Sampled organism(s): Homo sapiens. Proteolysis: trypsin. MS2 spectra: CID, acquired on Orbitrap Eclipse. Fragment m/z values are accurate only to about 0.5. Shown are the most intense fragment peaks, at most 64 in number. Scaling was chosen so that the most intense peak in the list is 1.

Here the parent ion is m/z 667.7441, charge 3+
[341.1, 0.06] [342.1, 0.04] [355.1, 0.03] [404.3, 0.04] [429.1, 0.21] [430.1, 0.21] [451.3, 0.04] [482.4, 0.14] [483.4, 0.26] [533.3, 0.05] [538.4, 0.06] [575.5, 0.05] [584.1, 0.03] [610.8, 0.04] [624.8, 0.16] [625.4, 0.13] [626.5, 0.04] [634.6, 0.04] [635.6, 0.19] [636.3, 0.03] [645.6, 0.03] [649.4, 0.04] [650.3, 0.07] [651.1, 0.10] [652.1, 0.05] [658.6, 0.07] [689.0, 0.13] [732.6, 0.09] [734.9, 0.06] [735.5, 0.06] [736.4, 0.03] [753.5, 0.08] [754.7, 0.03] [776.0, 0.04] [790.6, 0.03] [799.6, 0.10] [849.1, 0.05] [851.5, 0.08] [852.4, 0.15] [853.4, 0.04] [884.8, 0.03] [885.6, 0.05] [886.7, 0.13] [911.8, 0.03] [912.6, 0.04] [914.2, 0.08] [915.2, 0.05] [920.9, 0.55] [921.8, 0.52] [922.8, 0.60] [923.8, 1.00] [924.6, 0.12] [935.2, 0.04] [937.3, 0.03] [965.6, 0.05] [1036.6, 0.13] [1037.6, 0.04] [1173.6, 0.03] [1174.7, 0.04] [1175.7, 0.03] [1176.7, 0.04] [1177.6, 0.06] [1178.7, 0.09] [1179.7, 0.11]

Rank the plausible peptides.
(tmtpro)-VEK(tmtpro)PSVQSSK(tmtpro) - 99%

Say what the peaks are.
b1 (404.3) | y1 (451.3) | b3++ (483.4) | b2 (533.3) | y2 (538.4) | b5++ (575.5) | b6++ (624.8) | y3 (625.4) | y3 isotope (626.5) | b7++ (689.0) | b8++ (732.6) | y4 (753.5) | y4 isotope (754.7) | b9++ (776.0) | y9++ (799.6) | y5 (852.4) | y5 isotope (853.4) | b3 (965.6) | y7 (1036.6) | y7 isotope (1037.6)

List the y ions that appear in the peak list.
y1, y2, y3, y4, y5, y7 and y9.

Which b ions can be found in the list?
b1, b2, b3, b5, b6, b7, b8 and b9.

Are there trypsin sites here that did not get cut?
It has none.